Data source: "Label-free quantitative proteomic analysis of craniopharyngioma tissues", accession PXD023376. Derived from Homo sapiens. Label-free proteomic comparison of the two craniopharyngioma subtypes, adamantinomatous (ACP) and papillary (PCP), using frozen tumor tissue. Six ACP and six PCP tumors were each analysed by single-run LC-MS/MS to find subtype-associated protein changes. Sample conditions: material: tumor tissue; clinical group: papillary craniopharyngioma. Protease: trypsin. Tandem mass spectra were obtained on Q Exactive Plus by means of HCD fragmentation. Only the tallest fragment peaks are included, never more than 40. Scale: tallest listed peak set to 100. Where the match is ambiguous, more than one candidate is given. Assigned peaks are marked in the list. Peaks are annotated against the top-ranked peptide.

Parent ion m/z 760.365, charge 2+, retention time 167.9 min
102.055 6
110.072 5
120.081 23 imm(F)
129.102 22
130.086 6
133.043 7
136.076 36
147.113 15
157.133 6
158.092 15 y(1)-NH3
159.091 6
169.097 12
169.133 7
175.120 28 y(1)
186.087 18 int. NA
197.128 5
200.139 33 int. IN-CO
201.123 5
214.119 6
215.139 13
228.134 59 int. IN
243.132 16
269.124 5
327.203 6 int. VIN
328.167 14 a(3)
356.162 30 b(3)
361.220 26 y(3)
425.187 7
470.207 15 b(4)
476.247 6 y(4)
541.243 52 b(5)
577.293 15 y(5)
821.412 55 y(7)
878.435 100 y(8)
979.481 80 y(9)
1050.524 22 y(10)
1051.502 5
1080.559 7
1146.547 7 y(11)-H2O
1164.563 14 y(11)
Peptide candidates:
- C[+39.9949]VINATGPFTDSVR, moderate, 70%
Neutral mass: 1518.715 Da